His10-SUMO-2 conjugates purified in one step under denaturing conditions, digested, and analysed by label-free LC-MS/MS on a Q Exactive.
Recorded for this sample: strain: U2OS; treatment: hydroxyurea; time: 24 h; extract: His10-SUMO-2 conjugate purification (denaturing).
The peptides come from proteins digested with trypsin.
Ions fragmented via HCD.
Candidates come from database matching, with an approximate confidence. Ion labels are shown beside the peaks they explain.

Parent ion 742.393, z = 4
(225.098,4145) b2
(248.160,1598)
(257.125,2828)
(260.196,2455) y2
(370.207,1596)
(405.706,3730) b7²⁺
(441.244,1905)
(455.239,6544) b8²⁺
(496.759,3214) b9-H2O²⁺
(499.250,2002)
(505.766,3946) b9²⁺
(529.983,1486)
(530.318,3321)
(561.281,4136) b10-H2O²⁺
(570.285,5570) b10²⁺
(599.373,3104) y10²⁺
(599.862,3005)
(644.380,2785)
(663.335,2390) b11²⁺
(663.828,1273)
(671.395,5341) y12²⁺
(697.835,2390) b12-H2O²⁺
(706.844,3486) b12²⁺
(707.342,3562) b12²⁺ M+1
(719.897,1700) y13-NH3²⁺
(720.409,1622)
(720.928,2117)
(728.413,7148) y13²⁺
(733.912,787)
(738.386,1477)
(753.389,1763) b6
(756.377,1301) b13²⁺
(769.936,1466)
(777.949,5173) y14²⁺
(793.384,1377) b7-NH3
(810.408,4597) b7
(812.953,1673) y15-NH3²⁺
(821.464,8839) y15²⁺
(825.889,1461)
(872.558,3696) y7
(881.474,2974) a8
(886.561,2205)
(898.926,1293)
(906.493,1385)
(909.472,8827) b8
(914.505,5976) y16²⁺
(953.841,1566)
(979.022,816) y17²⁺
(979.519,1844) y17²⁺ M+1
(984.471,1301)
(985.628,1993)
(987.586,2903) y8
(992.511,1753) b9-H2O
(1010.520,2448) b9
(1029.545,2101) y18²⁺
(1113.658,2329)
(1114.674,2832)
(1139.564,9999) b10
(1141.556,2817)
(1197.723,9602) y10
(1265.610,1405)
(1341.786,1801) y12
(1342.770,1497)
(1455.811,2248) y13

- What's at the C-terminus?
  Lysine [K].

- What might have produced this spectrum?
  SHLRQMGVTEWSVNGSPIDTLREILK
How sure: confident

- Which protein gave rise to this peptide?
  Protein Wiz (WIZ, O95785), residues 1248 to 1273.